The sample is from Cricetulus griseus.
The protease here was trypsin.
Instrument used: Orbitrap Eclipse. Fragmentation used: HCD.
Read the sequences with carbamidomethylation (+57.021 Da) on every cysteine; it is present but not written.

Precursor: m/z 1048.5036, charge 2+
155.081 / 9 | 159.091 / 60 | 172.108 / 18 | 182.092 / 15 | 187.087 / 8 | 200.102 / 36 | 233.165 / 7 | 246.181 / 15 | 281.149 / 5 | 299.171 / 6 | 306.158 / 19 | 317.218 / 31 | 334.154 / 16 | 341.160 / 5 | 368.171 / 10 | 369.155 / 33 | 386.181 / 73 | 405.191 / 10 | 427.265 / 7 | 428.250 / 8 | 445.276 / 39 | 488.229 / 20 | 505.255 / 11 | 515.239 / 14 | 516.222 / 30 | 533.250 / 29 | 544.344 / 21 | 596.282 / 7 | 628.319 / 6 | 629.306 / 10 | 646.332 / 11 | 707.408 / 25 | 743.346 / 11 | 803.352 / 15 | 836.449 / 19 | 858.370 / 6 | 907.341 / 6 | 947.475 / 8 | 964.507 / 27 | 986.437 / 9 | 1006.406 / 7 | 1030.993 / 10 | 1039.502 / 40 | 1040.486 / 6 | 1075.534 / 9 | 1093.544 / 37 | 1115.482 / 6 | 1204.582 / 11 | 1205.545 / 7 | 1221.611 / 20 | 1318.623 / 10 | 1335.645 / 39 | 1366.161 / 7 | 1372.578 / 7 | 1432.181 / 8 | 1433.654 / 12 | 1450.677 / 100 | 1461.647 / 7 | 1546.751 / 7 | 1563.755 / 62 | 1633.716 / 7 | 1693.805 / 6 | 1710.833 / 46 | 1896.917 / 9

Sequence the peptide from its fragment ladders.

The precursor ion at m/z 1048.5036 carries charge 2+, so its neutral mass is 2094.993 Da.

y series | from C-terminus | start H2O + H+ (19.018):
y2 246.181: +227.163 = a gap that may be K + V (this step gives no order)
y3 317.218: +71.037 = A
y4 445.276: +128.058 = Q
y5 544.344: +99.068 = V
y6 707.408: +163.064 = Y
y7 836.449: +129.041 = E
y8 964.507: +128.058 = Q
y9 1093.544: +129.037 = E
y10 1221.611: +128.067 = Q
y11 1335.645: +114.034 = N
y12 1450.677: +115.032 = D
y13 1563.755: +113.078 = L/I
y14 1710.833: +147.078 = F
y15 1896.917: +186.084 = W
End of the y ladder to MH+: 199.08 = a gap that may be A + Q (this step gives no order)

The b ions, taken from the N-terminus, build up from a proton (1.007):
b2 200.102: +199.095 = a gap that may be A + Q (this step gives no order)
b3 386.181: +186.079 = W
b4 533.250: +147.069 = F
b5 646.332: +113.082 = L/I

Reading, N- to C-terminus: [gap 199.095]WFLDNQEQEYVQA[gap 227.163] (unresolved stretches are given as masses). I and L are not distinguished.

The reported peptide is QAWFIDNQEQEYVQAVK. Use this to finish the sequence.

199.095: QA, 199.096 by calculation
227.163: VK, 227.163 by calculation
The peptide's calculated mass is 2095.001 Da.

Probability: 99%
Assigned peaks: 159.09 Imm-W; 172.11 a(2); 182.09 b(2)-H2O; 200.10 b(2); 246.18 y(2); 299.17 internal-VQA; 306.16 internal-WF-CO; 317.22 y(3); 334.15 internal-WF; 368.17 b(3)-H2O; 369.16 b(3)-NH3; 386.18 b(3); 405.19 internal-AWF; 427.27 y(4)-H2O; 428.25 y(4)-NH3; 445.28 y(4); 505.26 a(4); 515.24 b(4)-H2O; 516.22 b(4)-NH3; 533.25 b(4); 544.34 y(5); 628.32 b(5)-H2O; 629.31 b(5)-NH3; 646.33 b(5); 707.41 y(6); 743.35 b(6)-H2O; 836.45 y(7); 858.37 b(7)-NH3; 947.48 y(8)-NH3; 964.51 y(8); 986.44 b(8)-NH3; 1039.50 precursor-H2O^2; 1075.53 y(9)-H2O; 1093.54 y(9); 1115.48 b(9)-NH3; 1204.58 y(10)-NH3; 1221.61 y(10); 1318.62 y(11)-NH3; 1335.65 y(11); 1372.58 b(11)-NH3; 1433.65 y(12)-NH3; 1450.68 y(12); 1563.76 y(13); 1633.72 b(13)-H2O; 1693.81 y(14)-NH3; 1710.83 y(14); 1896.92 y(15)